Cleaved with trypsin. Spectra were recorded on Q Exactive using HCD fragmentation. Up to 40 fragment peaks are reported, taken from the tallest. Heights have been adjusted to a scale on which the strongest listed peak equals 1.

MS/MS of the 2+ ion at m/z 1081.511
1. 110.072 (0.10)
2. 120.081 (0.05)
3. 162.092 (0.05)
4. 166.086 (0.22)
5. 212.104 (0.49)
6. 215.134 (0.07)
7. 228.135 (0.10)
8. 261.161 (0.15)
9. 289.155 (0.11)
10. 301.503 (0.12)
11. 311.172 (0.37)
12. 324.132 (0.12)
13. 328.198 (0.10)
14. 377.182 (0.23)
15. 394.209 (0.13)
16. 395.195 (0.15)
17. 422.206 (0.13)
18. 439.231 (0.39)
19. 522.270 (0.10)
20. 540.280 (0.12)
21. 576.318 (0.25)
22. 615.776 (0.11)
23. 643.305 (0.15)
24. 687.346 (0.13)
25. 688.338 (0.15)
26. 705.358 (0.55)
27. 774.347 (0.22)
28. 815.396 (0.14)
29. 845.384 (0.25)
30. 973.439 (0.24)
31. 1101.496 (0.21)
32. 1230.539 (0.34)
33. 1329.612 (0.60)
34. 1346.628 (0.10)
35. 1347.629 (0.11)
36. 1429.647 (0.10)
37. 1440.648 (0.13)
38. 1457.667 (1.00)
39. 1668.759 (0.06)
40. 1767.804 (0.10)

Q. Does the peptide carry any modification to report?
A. No, none to report.

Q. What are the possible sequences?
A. MFLNHMAQQEVQPNVQTF (0.99)

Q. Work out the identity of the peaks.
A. 166.086 is y1, 395.195 is y3, 705.358 is y6, 643.305 is b5, 774.347 is b6, 845.384 is b7, 973.439 is b8, 1101.496 is b9, 1230.539 is b10, 615.776 is b10^2+, 1329.612 is b11, 1457.667 is b12, 1668.759 is b14, 1767.804 is b15, 377.182 is y3-H2O, 687.346 is y6-H2O, 688.338 is y6-NH3, 815.396 is y7-H2O, 1440.648 is b12-NH3, 212.104 is internal PN, 228.135 is internal LN, 261.161 is internal FL, 311.172 is internal PNV, 439.231 is internal VQPN, 540.280 is internal PNVQT, 110.072 is H immonium, 120.081 is F immonium

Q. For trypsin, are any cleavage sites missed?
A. There are none.

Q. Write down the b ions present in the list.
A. b5, b6, b7, b8, b9, b10, b11, b12, b14 and b15.